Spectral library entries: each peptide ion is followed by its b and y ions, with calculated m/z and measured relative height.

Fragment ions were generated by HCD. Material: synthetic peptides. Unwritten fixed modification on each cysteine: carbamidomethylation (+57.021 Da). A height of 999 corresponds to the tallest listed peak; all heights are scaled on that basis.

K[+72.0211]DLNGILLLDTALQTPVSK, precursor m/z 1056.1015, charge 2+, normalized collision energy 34
147.113 149 y1
234.145 309 y2
316.150 606 b2
429.234 512 b3
430.266 999 y4
531.314 418 y5
543.277 74 b4
600.299 361 b5
659.372 144 y6
713.383 228 b6
772.456 160 y7
826.467 105 b7
843.493 76 y8
944.541 162 y9
1059.568 307 y10
1172.652 427 y11
1285.736 213 y12
1398.820 416 y13

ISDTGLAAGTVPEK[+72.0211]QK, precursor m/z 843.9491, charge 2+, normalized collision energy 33
147.113 35 y1
201.123 39 b2
275.171 38 y2
316.150 39 b3
417.198 27 b4
474.219 169 b5
475.287 141 y3
587.304 45 b6
604.330 31 y4
658.341 33 b7
701.383 999 y5
729.378 26 b8
786.399 12 b9
800.451 94 y6
901.499 80 y7
958.520 346 y8
1029.557 308 y9
1083.568 20 b12
1100.595 301 y10
1213.679 46 y11
1270.700 52 y12
1371.748 13 y13

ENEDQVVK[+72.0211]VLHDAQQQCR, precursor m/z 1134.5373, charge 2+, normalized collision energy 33
175.119 326 y1
244.093 934 b2
373.135 654 b3
488.162 372 b4
616.221 847 b5
715.289 999 b6
814.358 385 b7
1014.474 310 b8
1113.542 290 b9
1155.532 143 y9
1363.685 118 b11

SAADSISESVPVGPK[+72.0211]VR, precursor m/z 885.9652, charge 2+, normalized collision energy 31
159.076 87 b2
175.119 72 y1
230.114 56 b3
274.187 15 y2
345.140 92 b4
432.173 96 b5
474.303 4 y3
545.257 43 b6
571.356 41 y4
628.378 148 y5
632.289 14 b7
727.446 21 y6
761.331 18 b8
798.909 1 b16(2+)
824.499 999 y7
842.449 8 y16(2+)
848.363 18 b9
923.567 98 y8
947.432 4 b10
1010.599 163 y9
1044.484 2 b11
1139.642 77 y10
1226.674 303 y11
1297.627 1 b14
1339.758 41 y12
1426.790 25 y13
1541.817 3 y14
1612.854 1 y15

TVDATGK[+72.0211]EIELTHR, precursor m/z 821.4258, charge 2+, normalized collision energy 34
175.119 748 y1
201.123 385 b2
312.178 84 y2
316.150 591 b3
387.187 116 b4
413.226 264 y3
488.235 83 b5
526.310 321 y4
577.812 81 y9(2+)
628.336 77 y10(2+)
655.352 334 y5
663.854 100 y11(2+)
721.368 79 y12(2+)
768.436 399 y6
897.479 679 y7
1097.595 287 y8
1154.616 999 y9
1255.664 636 y10
1326.701 221 y11
1441.728 480 y12

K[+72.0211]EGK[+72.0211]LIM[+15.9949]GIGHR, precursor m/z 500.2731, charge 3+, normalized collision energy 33
156.593 22 y2(2+)
175.119 290 y1
185.103 35 y3(2+)
241.645 28 y4(2+)
270.156 30 y5(2+)
294.155 63 b4(2+)
312.178 101 y2
330.166 184 b2
343.674 109 y6(2+)
350.697 34 b5(2+)
369.199 553 y3
387.187 260 b3
400.216 48 y7(2+)
407.239 24 b6(2+)
456.758 31 y8(2+)
480.757 11 b7(2+)
482.283 79 y4
539.305 999 y5
556.816 8 y9(2+)
585.327 50 y10(2+)
587.304 553 b4
649.848 10 y11(2+)
686.340 561 y6
700.388 380 b5
799.424 127 y7
813.472 97 b6
912.508 73 y8
960.507 7 b7
1017.529 10 b8

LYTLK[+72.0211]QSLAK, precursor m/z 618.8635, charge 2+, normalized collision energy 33
147.113 999 y1
218.150 702 y2
277.155 914 b2
331.234 149 y3
378.202 369 b3
418.266 437 y4
546.325 433 y5
746.441 655 y6
859.525 108 y7
960.572 325 y8